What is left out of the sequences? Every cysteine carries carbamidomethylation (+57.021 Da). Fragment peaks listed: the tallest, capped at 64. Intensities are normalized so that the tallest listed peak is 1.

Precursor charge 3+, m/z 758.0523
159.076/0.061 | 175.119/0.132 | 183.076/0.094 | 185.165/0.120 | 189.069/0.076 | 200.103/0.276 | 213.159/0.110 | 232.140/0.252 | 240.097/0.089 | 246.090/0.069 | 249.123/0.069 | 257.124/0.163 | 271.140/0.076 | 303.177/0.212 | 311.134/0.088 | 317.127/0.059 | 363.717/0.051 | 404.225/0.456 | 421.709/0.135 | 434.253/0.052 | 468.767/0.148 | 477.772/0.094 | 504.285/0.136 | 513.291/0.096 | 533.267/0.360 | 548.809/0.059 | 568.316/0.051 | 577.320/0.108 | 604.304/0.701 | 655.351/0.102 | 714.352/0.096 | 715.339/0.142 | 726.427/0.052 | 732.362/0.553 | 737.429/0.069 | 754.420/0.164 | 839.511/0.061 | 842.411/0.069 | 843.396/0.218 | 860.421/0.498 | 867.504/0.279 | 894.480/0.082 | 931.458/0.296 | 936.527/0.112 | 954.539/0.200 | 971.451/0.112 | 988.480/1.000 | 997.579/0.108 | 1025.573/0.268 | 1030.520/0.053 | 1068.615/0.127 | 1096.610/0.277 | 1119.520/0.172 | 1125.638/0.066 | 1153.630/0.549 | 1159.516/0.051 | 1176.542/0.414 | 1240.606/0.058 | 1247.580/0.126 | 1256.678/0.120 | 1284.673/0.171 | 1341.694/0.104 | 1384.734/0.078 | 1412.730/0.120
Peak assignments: 175.119 (y1), 232.140 (y2), 303.177 (y3), 404.225 (y4), 533.267 (y5), 604.304 (y6), 732.362 (y7), 860.421 (y8), 931.458 (y9), 988.480 (y10), 1119.520 (y11), 1176.542 (y12), 1247.580 (y13), 200.103 (b2), 271.140 (b3), 655.351 (b6), 754.420 (b7), 867.504 (b8), 434.253 (b8 2+), 954.539 (b9), 477.772 (b9 2+), 1025.573 (b10), 513.291 (b10 2+), 1096.610 (b11), 548.809 (b11 2+), 1153.630 (b12), 577.320 (b12 2+), 1284.673 (b13), 1341.694 (b14), 1412.730 (b15), 714.352 (y7-H2O), 715.339 (y7-NH3), 842.411 (y8-H2O), 843.396 (y8-NH3), 421.709 (y8-H2O 2+), 971.451 (y10-NH3), 1159.516 (y12-NH3), 183.076 (b2-NH3), 936.527 (b9-H2O), 468.767 (b9-H2O 2+), 504.285 (b10-H2O 2+), 568.316 (b12-H2O 2+), 726.427 (a7), 839.511 (a8), 997.579 (a10), 1068.615 (a11), 1125.638 (a12), 1256.678 (a13), 1384.734 (a15), 159.076 (internal SA), 185.165 (internal VL-CO), 189.069 (internal GM), 213.159 (internal VL), 246.090 (internal GMG), 257.124 (internal QQ), 317.127 (internal AGMG)
Matches:
#1 AQALRDVLSAAGMGAQQAETAGR	very strong
Modifications: none
Monoisotopic mass: 2271.1390 Da
Precursor error: -1.7 ppm
Bonds covered: 19 of 22
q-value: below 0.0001
Protein: Peptidoglycan binding domain protein (SPO1354, Q5LTQ9)
Residues: 596-618
Measured neutral mass: 2271.135 Da
Order taken from the database: A1-Q2, L4-D6

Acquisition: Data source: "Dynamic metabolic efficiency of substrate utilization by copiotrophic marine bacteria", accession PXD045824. The study covers Alteromonas macleodii and Ruegeria pomeroyi DSS-3. Protein cleavage by trypsin. Data were collected on Orbitrap Fusion.